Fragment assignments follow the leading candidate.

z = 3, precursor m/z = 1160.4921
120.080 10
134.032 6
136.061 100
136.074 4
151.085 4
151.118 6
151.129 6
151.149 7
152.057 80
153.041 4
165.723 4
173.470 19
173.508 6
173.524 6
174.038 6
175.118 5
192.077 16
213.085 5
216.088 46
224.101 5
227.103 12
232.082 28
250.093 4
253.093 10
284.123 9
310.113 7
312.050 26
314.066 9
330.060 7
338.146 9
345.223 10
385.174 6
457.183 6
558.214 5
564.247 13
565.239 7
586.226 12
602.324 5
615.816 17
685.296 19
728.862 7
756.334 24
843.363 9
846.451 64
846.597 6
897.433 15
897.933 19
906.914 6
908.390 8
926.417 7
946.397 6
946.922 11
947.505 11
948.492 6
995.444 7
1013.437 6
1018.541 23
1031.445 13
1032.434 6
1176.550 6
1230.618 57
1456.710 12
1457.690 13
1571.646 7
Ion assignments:
ion	m/z
y7	846.451
y11	1230.618
b7	756.334
y9	1018.541
y17-H3PO4 2+ iso1	897.933
b6	685.296
y11 2+	615.816
y17-H3PO4 2+	897.433
y13 iso1	1457.690
b10	1031.445
b5	586.226
y13	1456.710
y8	947.505
y3	345.223
immonium F	120.080
b2	253.093
b8	843.363
internal PDA	284.123
y13 2+	728.862
b3	310.113
b9-H2O	926.417
b10-H2O	1013.437
b10 iso1	1032.434
internal PDAT	385.174
y17 2+	946.397
b4	457.183
y5	602.324
y1	175.118
ID: DHGFEVASTSPEDESPGS[+79.9663]NPEPDATPFQEGLR (confidence 70%); or DHGFEVASTSPEDES[+79.9663]PGSNPEPDATPFQEGLR (confidence 30%)
Same sequence; the site is what is uncertain.
Measured neutral mass: 3478.454 Da

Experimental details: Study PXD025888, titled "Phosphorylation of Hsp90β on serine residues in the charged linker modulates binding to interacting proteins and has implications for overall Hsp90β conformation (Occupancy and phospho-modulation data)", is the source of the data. The biological material was derived from Homo sapiens. MS instrument: Orbitrap Fusion.